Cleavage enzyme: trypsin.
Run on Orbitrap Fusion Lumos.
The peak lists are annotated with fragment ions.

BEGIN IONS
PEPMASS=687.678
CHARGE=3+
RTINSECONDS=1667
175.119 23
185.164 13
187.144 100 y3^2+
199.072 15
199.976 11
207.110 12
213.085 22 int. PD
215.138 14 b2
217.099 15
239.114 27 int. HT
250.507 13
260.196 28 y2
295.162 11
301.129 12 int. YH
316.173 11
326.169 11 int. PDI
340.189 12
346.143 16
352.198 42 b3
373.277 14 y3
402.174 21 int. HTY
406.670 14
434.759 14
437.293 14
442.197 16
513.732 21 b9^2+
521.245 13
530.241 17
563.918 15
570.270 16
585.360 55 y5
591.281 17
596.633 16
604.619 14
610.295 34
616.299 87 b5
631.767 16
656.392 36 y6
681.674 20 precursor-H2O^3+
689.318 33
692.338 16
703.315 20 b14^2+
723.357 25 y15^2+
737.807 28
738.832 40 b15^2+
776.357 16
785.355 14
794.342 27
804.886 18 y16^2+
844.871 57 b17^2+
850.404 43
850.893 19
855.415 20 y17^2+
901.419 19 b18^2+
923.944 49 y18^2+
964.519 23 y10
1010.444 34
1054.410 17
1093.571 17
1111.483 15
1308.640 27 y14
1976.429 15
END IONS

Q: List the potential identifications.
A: TIHTYHSEGAGGGHAPDIIK
Match confidence: 0.99

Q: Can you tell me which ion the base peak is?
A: Ion: y3^2+. m/z: 187.144. Corresponds to the last 3 residues (IIK), charge 2+.

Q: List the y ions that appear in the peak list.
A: y2, y3, y5, y6, y10, y14, y15, y16, y17 and y18.

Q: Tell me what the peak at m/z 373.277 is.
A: m/z 373.277 corresponds to y3, i.e. the last 3 residues (IIK), charge 1+.